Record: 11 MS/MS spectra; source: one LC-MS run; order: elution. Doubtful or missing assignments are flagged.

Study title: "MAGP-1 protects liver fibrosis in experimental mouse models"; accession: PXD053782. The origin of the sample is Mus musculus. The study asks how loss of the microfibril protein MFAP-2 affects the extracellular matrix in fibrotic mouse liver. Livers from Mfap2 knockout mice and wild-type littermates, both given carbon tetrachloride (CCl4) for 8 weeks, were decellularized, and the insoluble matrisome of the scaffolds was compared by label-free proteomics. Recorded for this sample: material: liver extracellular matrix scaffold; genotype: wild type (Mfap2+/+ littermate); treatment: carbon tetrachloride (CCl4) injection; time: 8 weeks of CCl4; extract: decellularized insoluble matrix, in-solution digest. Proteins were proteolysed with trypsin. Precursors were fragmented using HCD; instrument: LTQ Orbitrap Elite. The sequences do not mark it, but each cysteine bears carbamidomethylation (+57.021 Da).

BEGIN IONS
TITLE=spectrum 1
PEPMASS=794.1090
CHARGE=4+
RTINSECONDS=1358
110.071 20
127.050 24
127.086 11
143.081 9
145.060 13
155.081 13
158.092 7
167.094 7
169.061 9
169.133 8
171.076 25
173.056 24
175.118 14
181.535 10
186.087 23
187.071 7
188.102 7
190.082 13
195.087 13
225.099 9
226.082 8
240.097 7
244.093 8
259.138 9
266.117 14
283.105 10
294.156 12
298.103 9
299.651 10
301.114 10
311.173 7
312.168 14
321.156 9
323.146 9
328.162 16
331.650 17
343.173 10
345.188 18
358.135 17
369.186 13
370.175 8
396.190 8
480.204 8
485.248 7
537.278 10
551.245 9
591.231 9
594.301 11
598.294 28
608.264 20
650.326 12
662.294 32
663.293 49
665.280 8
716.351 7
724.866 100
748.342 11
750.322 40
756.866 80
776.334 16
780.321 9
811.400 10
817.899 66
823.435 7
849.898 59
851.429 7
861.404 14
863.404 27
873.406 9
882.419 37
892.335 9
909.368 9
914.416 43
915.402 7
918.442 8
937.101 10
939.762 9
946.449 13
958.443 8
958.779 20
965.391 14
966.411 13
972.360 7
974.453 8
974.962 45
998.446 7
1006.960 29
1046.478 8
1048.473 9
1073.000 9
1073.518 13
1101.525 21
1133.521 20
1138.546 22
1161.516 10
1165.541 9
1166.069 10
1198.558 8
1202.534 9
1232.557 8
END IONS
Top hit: GDQGPMGHQGPVGQEGEPGRP[Oxidation]GSP[Oxidation]GLP[Oxidation]GM[Oxidation]P[Oxidation]GR
Confidence: 0.30
Other candidates: GDQGPMGHQGPVGQEGEP[Oxidation]GRP[Oxidation]GSPGLP[Oxidation]GM[Oxidation]P[Oxidation]GR (0.30); GDQGPMGHQGPVGQEGEP[Oxidation]GRPGSP[Oxidation]GLP[Oxidation]GM[Oxidation]P[Oxidation]GR (0.10); something unlisted (0.30)
Measured neutral mass: 3172.407 Da
Annotated peaks under the best match:
175.118	y(1)
345.188	y(3)
662.294	y(6)
331.650	y(6)^2
1202.534	y(12)
756.866	y(15)^2
849.898	y(17)^2
914.416	y(18)^2
1006.960	y(20)^2
1133.521	y(23)^2
863.404	y(26)^3
958.443	y(29)^3
173.056	b(2)
301.114	b(3)
358.135	b(4)
965.391	b(10)
1161.516	b(12)
158.092	y(1)-NH3
328.162	y(3)-NH3
485.248	y(5)-CH4SO
598.294	y(6)-CH4SO
299.651	y(6)-CH4SO^2
1138.546	y(12)-CH4SO
724.866	y(15)-CH4SO^2
748.342	y(15)-NH3^2
817.899	y(17)-CH4SO^2
882.419	y(18)-CH4SO^2
974.962	y(20)-CH4SO^2
998.446	y(20)-NH3^2
1101.525	y(23)-CH4SO^2
283.105	b(3)-H2O
665.280	b(14)-NH3^2
145.060	a(2)
311.173	int GPVG
323.146	int GHQ
608.264	int PMGHQG
110.071	H immonium
958.779	y(29)^3 iso1

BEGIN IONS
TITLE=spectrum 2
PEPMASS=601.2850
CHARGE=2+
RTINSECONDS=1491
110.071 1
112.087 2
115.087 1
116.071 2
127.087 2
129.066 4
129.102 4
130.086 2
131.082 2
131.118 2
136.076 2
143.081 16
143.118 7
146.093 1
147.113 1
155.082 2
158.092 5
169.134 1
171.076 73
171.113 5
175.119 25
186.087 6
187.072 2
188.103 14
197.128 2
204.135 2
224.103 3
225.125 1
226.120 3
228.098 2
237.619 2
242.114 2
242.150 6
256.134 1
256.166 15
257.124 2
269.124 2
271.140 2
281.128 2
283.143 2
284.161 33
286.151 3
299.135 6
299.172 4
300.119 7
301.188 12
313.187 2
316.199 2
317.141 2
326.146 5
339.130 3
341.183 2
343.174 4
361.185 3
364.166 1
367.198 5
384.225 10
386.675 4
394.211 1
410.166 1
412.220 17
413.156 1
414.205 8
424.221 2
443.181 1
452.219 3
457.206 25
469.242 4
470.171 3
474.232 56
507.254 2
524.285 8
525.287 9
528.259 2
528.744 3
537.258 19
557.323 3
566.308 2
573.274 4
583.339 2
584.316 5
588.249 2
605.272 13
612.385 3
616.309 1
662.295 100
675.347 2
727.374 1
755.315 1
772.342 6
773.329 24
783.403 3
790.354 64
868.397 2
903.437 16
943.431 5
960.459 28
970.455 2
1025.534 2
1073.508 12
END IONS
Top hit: GSPGLQGMP[Oxidation]GER
Confidence: 0.99
Molecular formula: C48H80N16O18S
Protein match: Collagen alpha-1(III) chain (Col3a1, P08121)
Residues: 719-730
Protein's organism: Mus musculus
Measured neutral mass: 1200.555 Da
Order not fixed by the main ion series: G1-P3, G10-E11
Annotated peaks:
175.119	y(1)
361.185	y(3)
474.232	y(4)
605.272	y(5)
662.295	y(6)
790.354	y(7)
903.437	y(8)
452.219	y(8)^2
960.459	y(9)
242.114	b(3)
299.135	b(4)
412.220	b(5)
158.092	y(1)-NH3
286.151	y(2)-H2O
343.174	y(3)-H2O
457.206	y(4)-NH3
588.249	y(5)-NH3
772.342	y(7)-H2O
773.329	y(7)-NH3
386.675	y(7)-H2O^2
943.431	y(9)-NH3
224.103	b(3)-H2O
281.128	b(4)-H2O
394.211	b(5)-H2O
271.140	a(4)
384.225	a(5)
127.087	int PG-CO
143.081	int P[Oxidation]G-CO
143.118	int GL-CO
155.082	int PG
171.076	int P[Oxidation]G
171.113	int GL
186.087	int QG
187.072	int GE
242.150	int LQ
299.172	int GLQ
300.119	int P[Oxidation]GE
112.087	R-NH3 immonium

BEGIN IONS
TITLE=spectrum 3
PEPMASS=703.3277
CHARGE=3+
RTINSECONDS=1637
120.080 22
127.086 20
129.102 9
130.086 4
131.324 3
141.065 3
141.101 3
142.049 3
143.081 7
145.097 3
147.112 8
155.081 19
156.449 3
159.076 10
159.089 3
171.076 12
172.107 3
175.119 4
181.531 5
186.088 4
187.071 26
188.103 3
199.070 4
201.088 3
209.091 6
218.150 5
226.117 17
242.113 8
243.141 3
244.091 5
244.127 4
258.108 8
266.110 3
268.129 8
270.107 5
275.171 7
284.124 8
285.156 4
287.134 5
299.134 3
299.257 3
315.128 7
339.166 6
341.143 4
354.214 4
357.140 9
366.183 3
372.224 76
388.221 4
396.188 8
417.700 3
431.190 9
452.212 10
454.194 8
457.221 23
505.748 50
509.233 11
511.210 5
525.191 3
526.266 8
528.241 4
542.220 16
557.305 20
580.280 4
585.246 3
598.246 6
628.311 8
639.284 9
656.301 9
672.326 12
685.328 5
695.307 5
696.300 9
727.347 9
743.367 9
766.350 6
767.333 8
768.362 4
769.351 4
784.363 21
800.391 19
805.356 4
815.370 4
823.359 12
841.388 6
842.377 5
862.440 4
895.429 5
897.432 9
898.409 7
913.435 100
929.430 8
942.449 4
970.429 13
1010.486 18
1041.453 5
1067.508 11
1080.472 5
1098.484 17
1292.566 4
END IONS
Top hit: GEAGP[Oxidation]P[Oxidation]GPAGFAGPP[Oxidation]GADGQPGAK
Confidence: 0.65
Other candidates: GEAGPP[Oxidation]GP[Oxidation]AGFAGPP[Oxidation]GADGQPGAK (0.05); something unlisted (0.30)
Measured neutral mass: 2106.961 Da
Annotated peaks under the best match:
147.112	y(1)
218.150	y(2)
275.171	y(3)
372.224	y(4)
557.305	y(6)
672.326	y(7)
743.367	y(8)
800.391	y(9)
913.435	y(10)
457.221	y(10)^2
1010.486	y(11)
505.748	y(11)^2
1067.508	y(12)
897.432	y(20)^2
187.071	b(2)
258.108	b(3)
315.128	b(4)
598.246	b(7)
695.307	b(8)
823.359	b(10)
970.429	b(11)
1041.453	b(12)
1098.484	b(13)
129.102	y(1)-H2O
130.086	y(1)-NH3
354.214	y(4)-H2O
895.429	y(10)-H2O
805.356	b(10)-H2O
1080.472	b(13)-H2O
159.076	a(2)
287.134	a(4)
127.086	int GP-CO
143.081	int GP[Oxidation]-CO
155.081	int GP
171.076	int GP[Oxidation]
186.088	int GQ
201.088	int EA
226.117	int QP
242.113	int AGP[Oxidation]
244.091	int GAD
268.129	int P[Oxidation]GP
284.124	int GP[Oxidation]P[Oxidation]
339.166	int P[Oxidation]GPA
341.143	int GP[Oxidation]P[Oxidation]G
357.140	int P[Oxidation]GAD
396.188	int P[Oxidation]GPAG
452.212	int P[Oxidation]P[Oxidation]GPA
454.194	int PP[Oxidation]GAD
509.233	int P[Oxidation]P[Oxidation]GPAG
511.210	int PP[Oxidation]GADG
542.220	int P[Oxidation]GADGQ
120.080	F immonium

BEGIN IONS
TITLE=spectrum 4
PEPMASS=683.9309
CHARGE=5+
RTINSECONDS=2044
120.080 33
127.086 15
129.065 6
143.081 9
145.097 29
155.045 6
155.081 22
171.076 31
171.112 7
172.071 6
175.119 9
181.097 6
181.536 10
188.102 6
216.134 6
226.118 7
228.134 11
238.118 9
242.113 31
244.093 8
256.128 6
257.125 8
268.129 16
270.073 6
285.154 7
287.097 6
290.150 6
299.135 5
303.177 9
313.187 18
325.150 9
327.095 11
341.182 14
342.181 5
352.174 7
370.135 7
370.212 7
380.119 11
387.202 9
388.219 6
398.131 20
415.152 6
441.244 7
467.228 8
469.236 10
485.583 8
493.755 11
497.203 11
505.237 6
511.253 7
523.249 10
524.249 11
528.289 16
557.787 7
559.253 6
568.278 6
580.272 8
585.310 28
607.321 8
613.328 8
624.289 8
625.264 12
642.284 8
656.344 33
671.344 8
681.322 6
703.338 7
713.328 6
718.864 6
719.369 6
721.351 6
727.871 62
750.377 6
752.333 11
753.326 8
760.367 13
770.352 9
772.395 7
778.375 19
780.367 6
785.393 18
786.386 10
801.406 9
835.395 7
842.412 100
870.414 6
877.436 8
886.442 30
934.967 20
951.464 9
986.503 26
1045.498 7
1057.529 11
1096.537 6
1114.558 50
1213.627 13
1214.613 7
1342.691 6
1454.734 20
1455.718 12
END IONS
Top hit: not identified
Measured neutral mass: 3414.618 Da

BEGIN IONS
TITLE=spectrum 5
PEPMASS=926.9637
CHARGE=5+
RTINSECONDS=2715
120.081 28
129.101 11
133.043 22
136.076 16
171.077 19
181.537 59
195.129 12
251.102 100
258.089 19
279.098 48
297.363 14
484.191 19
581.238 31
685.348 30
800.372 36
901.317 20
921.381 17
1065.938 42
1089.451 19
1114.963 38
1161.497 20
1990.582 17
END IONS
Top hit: DYLCDGQEDCRDGSDELGCASPPPCEPNEFACEN[Deamidated]GHCALK
Confidence: 0.60
Other candidates: something unlisted (0.40)
Measured neutral mass: 4629.782 Da
Annotated peaks:
685.348	y(6)
800.372	y(7)
1089.451	y(9)
1065.938	y(18)^2
279.098	b(2)
129.101	y(1)-H2O
251.102	a(2)
258.089	int PC
484.191	int PPCE
581.238	int PPPCE
120.081	F immonium
133.043	C(cam) immonium
136.076	Y immonium

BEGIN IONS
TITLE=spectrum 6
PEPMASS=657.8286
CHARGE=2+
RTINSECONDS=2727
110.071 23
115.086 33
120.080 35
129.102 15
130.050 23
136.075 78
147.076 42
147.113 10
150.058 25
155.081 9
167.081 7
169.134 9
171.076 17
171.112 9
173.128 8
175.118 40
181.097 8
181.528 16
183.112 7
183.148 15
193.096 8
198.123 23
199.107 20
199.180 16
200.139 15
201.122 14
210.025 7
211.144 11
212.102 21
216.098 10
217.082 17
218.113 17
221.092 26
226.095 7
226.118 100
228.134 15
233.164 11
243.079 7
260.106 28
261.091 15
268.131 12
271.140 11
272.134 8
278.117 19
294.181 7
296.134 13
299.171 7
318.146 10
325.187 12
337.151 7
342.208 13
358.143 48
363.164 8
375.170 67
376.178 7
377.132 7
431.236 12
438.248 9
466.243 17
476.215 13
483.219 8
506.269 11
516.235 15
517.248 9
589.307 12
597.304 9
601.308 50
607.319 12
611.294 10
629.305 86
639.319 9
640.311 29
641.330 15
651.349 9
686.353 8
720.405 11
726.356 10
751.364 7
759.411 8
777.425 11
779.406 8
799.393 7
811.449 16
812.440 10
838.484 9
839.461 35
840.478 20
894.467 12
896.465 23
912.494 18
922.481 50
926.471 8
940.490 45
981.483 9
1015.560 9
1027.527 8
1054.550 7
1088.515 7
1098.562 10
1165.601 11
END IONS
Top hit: YGLSAHPITPQM
Confidence: 0.99
Molecular formula: C59H91N15O17S
Protein match: Sterol carrier protein 2 (Scp2, P32020)
Residues: 151-162
Protein's organism: Mus musculus
Measured neutral mass: 1313.643 Da
Order not fixed by the main ion series: Y1-G2, S4-H6
Annotated peaks:
150.058	y(1)
278.117	y(2)
375.170	y(3)
476.215	y(4)
589.307	y(5)
686.353	y(6)
981.483	y(9)
221.092	b(2)
629.305	b(6)
726.356	b(7)
940.490	b(9)
1165.601	b(11)
260.106	y(2)-H2O
261.091	y(2)-NH3
358.143	y(3)-NH3
611.294	b(6)-H2O
922.481	b(9)-H2O
193.096	a(2)
601.308	a(6)
912.494	a(9)
296.134	int SAH
110.071	H immonium
136.075	Y immonium

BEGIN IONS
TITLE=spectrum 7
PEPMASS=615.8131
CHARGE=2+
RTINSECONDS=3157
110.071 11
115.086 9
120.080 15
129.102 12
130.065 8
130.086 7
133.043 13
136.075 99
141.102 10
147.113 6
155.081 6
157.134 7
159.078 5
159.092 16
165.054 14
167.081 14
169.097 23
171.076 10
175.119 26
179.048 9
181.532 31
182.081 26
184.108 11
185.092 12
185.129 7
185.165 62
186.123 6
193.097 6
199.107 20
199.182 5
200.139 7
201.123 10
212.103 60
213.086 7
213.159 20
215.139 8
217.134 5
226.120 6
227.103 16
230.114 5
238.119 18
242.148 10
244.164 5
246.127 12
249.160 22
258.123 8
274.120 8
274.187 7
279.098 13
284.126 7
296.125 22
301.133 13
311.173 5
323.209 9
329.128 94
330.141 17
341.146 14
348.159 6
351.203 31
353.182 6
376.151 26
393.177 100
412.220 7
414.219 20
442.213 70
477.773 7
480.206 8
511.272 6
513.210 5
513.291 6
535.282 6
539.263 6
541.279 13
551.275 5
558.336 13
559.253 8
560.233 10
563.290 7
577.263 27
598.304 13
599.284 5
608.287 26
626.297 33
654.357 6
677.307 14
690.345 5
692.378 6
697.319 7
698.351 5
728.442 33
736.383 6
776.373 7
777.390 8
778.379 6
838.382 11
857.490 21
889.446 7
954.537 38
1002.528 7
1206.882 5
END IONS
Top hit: VIPACLPSPNY
Confidence: 0.99
Molecular formula: C56H87N13O16S
Protein match: Plasminogen (Plg, P20918)
Residues: 683-693
Protein's organism: Mus musculus
Measured neutral mass: 1229.612 Da
Order not fixed by the main ion series: V1-I2, P3-C5
Annotated peaks:
182.081	y(1)
296.125	y(2)
393.177	y(3)
480.206	y(4)
577.263	y(5)
690.345	y(6)
213.159	b(2)
541.279	b(5)
654.357	b(6)
279.098	y(2)-NH3
376.151	y(3)-NH3
559.253	y(5)-H2O
560.233	y(5)-NH3
185.165	a(2)
329.128	int PAC
442.213	int IPAC
539.263	int PACLP
626.297	int PACLPS
133.043	C(cam) immonium
136.075	Y immonium

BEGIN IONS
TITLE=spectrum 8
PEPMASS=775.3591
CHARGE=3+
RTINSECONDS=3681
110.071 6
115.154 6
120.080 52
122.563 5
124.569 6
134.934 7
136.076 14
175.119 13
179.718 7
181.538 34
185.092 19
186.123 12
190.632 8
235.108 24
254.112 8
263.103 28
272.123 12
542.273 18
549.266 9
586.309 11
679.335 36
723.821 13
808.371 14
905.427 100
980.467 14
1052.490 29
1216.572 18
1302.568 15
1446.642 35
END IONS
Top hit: FN[Deamidated]TTSINVGSSYFPEHGYFR
Confidence: 0.90
Molecular formula: C107H146N26O33
Protein match: Multimerin-2 (Mmrn2, A6H6E2)
Residues: 838-857
Protein's organism: Mus musculus
Measured neutral mass: 2323.055 Da
Order not fixed by the main ion series: F1-N2, T3-V8, G9-S10, S11-Y12, G17-F19
Annotated peaks:
175.119	y(1)
542.273	y(4)
679.335	y(5)
808.371	y(6)
905.427	y(7)
1052.490	y(8)
1302.568	y(10)
1446.642	y(12)
723.821	y(12)^2
263.103	b(2)
235.108	a(2)
110.071	H immonium
120.080	F immonium
136.076	Y immonium

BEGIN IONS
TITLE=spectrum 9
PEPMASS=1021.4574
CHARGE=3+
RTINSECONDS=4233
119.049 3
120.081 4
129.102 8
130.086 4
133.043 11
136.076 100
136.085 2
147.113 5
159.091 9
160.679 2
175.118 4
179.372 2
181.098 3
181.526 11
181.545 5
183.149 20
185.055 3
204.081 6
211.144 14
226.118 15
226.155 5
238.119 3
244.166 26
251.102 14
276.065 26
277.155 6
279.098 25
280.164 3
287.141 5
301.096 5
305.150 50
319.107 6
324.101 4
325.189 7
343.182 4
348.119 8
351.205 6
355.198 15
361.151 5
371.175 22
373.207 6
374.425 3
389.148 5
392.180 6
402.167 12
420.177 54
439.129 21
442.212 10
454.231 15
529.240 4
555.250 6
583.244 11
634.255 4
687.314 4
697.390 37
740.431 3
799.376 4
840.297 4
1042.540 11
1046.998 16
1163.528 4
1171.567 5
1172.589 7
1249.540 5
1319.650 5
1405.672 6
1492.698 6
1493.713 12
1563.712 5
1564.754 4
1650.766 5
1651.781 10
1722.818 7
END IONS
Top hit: [Formyl]-LYDYCDIPLCASASSFECGKPQVEPK
Confidence: 0.35
Other candidates: something unlisted (0.65)
Measured neutral mass: 3061.350 Da
Annotated peaks:
147.113	y(1)
244.166	y(2)
373.207	y(3)
697.390	y(6)
1042.540	y(9)
1171.567	y(10)
1405.672	y(12)
1492.698	y(13)
1650.766	y(15)
305.150	b(2)
420.177	b(3)
583.244	b(4)
129.102	y(1)-H2O
130.086	y(1)-NH3
226.155	y(2)-H2O
355.198	y(3)-H2O
287.141	b(2)-H2O
402.167	b(3)-H2O
840.297	b(6)-H2O
1163.528	b(9)-H2O
277.155	a(2)
392.180	a(3)
183.149	int IP-CO
211.144	int IP
226.118	int PQ
251.102	int YD-CO
276.065	int CD
279.098	int YD
301.096	int CAS-H2O
319.107	int CAS
324.101	int YC
325.189	int PQV
371.175	int PLC
389.148	int CDI
439.129	int DYC
442.212	int PLCA
454.231	int PQVE
529.240	int PLCAS
120.081	F immonium
133.043	C(cam) immonium
136.076	Y immonium
1651.781	y(15) iso1

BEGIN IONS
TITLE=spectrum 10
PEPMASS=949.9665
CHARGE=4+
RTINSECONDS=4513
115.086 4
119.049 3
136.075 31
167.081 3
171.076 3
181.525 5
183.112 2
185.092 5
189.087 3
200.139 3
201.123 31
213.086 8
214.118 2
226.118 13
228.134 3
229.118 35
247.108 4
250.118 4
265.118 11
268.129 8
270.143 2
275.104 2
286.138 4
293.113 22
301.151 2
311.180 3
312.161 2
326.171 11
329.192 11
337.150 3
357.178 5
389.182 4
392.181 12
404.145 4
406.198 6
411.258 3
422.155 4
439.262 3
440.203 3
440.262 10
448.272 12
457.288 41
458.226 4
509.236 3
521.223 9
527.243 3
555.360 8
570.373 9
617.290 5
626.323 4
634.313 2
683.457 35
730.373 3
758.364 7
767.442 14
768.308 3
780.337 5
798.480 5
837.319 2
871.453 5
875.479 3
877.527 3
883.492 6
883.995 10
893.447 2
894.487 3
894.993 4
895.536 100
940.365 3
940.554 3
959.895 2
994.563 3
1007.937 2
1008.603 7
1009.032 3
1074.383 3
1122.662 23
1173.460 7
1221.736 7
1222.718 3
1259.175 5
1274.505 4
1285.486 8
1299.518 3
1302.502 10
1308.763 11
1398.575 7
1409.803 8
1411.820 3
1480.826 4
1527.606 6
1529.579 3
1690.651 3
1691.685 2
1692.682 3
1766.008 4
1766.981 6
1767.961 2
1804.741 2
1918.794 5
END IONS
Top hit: VEYELSEEGDEPQYLDLPSTATSVNIPDLLPGRK with a sodium ion in place of a proton (+21.982 Da) (unlocalised)
Confidence: 0.90
Protein match: Fibronectin (Fn1, P11276)
Residues: 751-784
Protein's organism: Mus musculus
Measured neutral mass: 3795.837 Da
Annotated peaks:
457.288	y(4)
570.373	y(5)
683.457	y(6)
798.480	y(7)
895.536	y(8)
448.272	y(8)^2
1008.603	y(9)
1122.662	y(10)
1221.736	y(11)
1308.763	y(12)
1409.803	y(13)
1480.826	y(14)
1766.008	y(17)
883.492	y(17)^2
875.479	y(24)^3
229.118	b(2)
392.181	b(3)
521.223	b(4)
634.313	b(5)
1173.460	b(10)
1302.502	b(11)
1527.606	b(13)
1690.651	b(14)
1918.794	b(16)
440.262	y(4)-NH3
877.527	y(8)-H2O
439.262	y(8)-H2O^2
201.123	a(2)
1274.505	a(11)
167.081	int PS-H2O
171.076	int ST-H2O
185.092	int PS
189.087	int ST
200.139	int NI-CO
213.086	int PD
214.118	int VN
226.118	int PQ
228.134	int NI
265.118	int EY-CO
268.129	int PST-H2O
275.104	int EY-H2O
286.138	int PST
293.113	int EY
301.151	int SVN
311.180	int PGR
326.171	int DLP
357.178	int PSTA
389.182	int PQY
404.145	int EYE-H2O
406.198	int YEL
422.155	int EYE
458.226	int PSTAT
617.290	int PQYLD
730.373	int PQYLDL
136.075	Y immonium
883.995	y(17)^2 iso1

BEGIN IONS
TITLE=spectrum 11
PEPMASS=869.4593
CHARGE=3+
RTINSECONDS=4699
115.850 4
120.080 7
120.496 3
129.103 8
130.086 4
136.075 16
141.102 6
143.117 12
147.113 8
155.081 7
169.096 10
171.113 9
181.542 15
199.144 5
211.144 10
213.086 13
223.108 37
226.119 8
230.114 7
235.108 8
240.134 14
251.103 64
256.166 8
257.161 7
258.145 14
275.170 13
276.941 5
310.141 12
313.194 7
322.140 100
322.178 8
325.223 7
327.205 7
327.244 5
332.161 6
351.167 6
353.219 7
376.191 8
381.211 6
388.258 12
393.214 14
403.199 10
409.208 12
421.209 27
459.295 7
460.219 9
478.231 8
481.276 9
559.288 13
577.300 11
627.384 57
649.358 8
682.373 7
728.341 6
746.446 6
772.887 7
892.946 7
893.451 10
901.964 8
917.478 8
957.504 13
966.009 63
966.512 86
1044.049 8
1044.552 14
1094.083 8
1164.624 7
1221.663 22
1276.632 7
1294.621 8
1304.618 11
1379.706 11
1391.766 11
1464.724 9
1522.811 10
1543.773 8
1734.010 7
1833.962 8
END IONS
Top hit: unidentified
Measured neutral mass: 2605.356 Da